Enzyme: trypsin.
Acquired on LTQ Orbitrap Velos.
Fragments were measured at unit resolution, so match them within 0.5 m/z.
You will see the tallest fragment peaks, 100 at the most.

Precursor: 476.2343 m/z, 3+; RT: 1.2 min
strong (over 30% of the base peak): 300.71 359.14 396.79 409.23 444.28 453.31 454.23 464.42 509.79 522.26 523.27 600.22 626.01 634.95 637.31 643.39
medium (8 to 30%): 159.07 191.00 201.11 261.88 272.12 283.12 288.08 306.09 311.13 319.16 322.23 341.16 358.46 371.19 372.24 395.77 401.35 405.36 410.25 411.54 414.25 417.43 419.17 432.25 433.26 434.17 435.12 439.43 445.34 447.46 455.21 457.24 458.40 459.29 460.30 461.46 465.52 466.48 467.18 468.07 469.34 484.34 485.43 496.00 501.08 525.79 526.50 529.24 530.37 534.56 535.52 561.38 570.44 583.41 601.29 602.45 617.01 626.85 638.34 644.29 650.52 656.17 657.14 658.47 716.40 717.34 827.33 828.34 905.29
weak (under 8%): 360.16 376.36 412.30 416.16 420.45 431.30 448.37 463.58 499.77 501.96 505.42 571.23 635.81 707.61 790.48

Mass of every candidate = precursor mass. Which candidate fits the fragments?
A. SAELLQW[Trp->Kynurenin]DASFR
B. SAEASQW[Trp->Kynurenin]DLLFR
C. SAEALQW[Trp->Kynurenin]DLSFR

C, which is SAEALQW[Trp->Kynurenin]DLSFR.

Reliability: strong
Matched peaks:
- b2, 159.07
- b3, 288.08
- b6^2, 300.71
- y2, 322.23
- b4-H2O, 341.16
- b4, 359.14
- b4 iso1, 360.16
- b7^2, 395.77
- y3, 409.23
- y3 iso1, 410.25
- y6^2, 414.25
- b8-H2O^2, 444.28
- b8^2, 453.31
- b9^2, 509.79
- y4, 522.26
- y4 iso1, 523.27
- y9^2, 570.44
- b6, 600.22
- b6 iso1, 601.29
- y10^2, 634.95
- y5, 637.31
- y5 iso1, 638.34
- b7, 790.48
- y6, 827.33
- y6 iso1, 828.34
- b8, 905.29